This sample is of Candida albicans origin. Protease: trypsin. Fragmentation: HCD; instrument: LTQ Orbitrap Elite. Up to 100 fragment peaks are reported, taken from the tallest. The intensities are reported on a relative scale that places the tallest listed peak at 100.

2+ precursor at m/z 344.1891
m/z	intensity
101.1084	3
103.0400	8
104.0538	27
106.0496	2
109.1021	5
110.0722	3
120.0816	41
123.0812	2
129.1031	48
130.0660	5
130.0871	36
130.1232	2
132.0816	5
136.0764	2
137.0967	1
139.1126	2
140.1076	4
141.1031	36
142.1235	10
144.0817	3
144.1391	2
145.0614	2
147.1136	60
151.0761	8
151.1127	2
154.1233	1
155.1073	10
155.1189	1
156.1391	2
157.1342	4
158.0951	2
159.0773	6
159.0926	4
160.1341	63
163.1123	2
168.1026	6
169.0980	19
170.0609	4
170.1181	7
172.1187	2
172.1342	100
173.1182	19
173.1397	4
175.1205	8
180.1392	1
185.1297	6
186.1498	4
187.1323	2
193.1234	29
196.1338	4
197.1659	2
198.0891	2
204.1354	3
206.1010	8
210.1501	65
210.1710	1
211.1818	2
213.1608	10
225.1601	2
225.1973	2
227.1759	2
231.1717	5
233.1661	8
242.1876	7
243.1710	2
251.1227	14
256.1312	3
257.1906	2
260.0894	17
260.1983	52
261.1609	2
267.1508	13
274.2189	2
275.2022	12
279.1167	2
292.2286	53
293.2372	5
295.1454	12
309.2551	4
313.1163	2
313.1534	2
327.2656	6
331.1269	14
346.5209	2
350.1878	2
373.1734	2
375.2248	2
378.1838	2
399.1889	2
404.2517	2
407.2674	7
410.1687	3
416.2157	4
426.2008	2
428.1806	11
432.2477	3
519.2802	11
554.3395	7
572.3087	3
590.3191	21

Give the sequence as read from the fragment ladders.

The precursor sits at m/z 344.1891 with charge 2+, so the neutral mass is 686.364 Da.

The y-ion series, read from the C-terminus, with a start of 19.018 (water plus a proton):
y1 147.1136: +128.0958 = K
y2 260.1983: +113.0847 = L/I
y3 375.2248: +115.0265 = D
y4 432.2477: +57.0229 = G
y5 519.2802: +87.0325 = S
y6 590.3191: +71.0389 = A
Last y ion to MH+: 97.05 = P

Reading from the N-terminal end, the b series starts at a proton (1.007):
b2 169.0980: +168.0907 = possibly A + P (order not shown)
b3 256.1312: +87.0332 = S
b4 313.1534: +57.0222 = G
b5 428.1806: +115.0272 = D
Difference between MH+ less water and the last b ion: 241.18 = possibly K + L/I (order not shown)

The spectrum matches PASGDLK, whose calculated mass is 686.360 Da. Note that the steps do not separate L from I.

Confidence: 99%
Annotation:
| m/z | ion |
|---|---|
| 101.1084 | immonium K |
| 129.1031 | y1-H2O |
| 130.0871 | y1-NH3 |
| 141.1031 | a2 |
| 147.1136 | y1 |
| 169.0980 | b2 |
| 242.1876 | y2-H2O |
| 243.1710 | y2-NH3 |
| 256.1312 | b3 |
| 260.0894 | internal SGD |
| 260.1983 | y2 |
| 295.1454 | b4-H2O |
| 313.1534 | b4 |
| 331.1269 | internal ASGD |
| 373.1734 | internal SGDL |
| 375.2248 | y3 |
| 410.1687 | b5-H2O |
| 428.1806 | b5 |
| 432.2477 | y4 |
| 519.2802 | y5 |
| 572.3087 | y6-H2O |
| 590.3191 | y6 |